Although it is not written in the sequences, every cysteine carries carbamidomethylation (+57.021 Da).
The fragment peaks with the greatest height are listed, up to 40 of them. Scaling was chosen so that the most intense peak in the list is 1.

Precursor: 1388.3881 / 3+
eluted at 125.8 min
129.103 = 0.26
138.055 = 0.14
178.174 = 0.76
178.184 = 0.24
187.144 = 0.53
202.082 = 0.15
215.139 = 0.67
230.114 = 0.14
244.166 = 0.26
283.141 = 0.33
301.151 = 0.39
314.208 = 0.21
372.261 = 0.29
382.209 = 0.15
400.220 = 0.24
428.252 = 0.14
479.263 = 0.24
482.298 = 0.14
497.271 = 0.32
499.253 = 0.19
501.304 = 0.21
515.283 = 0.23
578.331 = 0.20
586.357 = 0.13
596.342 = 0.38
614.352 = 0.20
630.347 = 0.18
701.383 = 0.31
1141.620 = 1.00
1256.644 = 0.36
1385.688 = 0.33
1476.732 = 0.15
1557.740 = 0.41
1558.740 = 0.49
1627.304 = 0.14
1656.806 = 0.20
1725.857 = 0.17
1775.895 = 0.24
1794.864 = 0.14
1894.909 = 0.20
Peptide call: TLVNSVVAQEAVTQIVEVGTMVTHVGDEN[+0.9840]GQAAIAEEKPK [fairly high]
Mods: deamidation on N29; Error: +7.7 ppm; Share of listed intensity explained: 77%; Bonds covered: 18 of 39; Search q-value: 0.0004; Neutral mass: 4162.142 Da; Residues whose order the peaks leave open: T1-L2, A8-V12, T13-V22, T23-H24, G26-D27, G30-I34, P39-K40
What each peak is:
| m/z | ion |
|---|---|
| 129.10 | y1-H2O |
| 187.14 | a2 |
| 202.08 | internal NS |
| 215.14 | b2 |
| 230.11 | internal TQ |
| 244.17 | y2 |
| 283.14 | internal VNS-H2O |
| 301.15 | internal VNS |
| 314.21 | b3 |
| 372.26 | y3 |
| 400.22 | internal VNSV |
| 428.25 | b4 |
| 497.27 | b5-H2O |
| 501.30 | y4 |
| 515.28 | b5 |
| 586.36 | a6 |
| 596.34 | b6-H2O |
| 614.35 | b6 |
| 630.35 | y5 |
| 701.38 | y6 |
| 1141.62 | y11 |
| 1256.64 | y12 |
| 1385.69 | y13 |
| 1476.73 | y28^2 |
| 1557.74 | y15 |
| 1558.74 | y15 iso1 |
| 1656.81 | y16 |
| 1725.86 | y33^2 |
| 1894.91 | y18 |

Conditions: Proteolytic enzyme: trypsin. Measured on Orbitrap Fusion Lumos (HCD).